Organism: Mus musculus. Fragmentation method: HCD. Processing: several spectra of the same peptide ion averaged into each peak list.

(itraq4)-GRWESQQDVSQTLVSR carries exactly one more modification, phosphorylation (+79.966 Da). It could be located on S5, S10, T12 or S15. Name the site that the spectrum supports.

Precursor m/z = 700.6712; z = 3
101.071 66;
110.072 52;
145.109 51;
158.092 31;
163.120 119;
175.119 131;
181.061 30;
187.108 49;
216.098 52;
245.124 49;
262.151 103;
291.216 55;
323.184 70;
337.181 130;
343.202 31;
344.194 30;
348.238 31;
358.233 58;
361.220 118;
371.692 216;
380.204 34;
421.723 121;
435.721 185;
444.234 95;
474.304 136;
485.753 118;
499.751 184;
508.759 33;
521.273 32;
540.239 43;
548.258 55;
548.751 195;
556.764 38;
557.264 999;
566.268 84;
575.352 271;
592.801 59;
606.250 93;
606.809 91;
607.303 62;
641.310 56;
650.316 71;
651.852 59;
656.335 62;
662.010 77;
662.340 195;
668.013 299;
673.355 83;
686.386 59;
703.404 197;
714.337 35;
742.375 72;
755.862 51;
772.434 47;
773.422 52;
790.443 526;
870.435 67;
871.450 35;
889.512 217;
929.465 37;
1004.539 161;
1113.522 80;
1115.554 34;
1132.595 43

The modification is located at S5, i.e. (itraq4)-GRWES(ph)QQDVSQTLVSR. The signal assigned to y7 at 790.443, y8 at 889.512 and y9 at 1004.539 is compatible with S5 and not with S10. With the modification on S5 there is a fit to y5 at 575.352, y7 at 790.443 and y8 at 889.512; with it on T12 there is not. Evidence: y5 at 575.352, y7 at 790.443 and y8 at 889.512. Fits S5. Does not fit S15.

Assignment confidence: confident, 99%
Fragment matches: immonium Q 101.071, intact tag 145.109, y1-NH3 158.092, y1 175.119, VS internal 187.108, SQ internal 216.098, y2-NH3 245.124, y2 262.151, b4++ 337.181, QTL internal 343.202, y3-NH3 344.194, b2 358.233, y3 361.220, b5-H3PO4++ 371.692, b6-H3PO4++ 435.721, y4 474.304, b7-H3PO4++ 499.751, b8-H3PO4++ 557.264, y5 575.352, b8++ 606.250, b10-H3PO4++ 650.316, b4-NH3 656.335, parent-H3PO4+++ 668.013, b4 673.355, y6-NH3 686.386, y6 703.404, y12++ 714.337, b5-H3PO4 742.375, y7-H2O 772.434, y7-NH3 773.422, y7 790.443, b6-H3PO4 870.435, b6-H3PO4 M+1 871.450, y8 889.512, y9 1004.539, b8-H3PO4 1113.522, y10 1132.595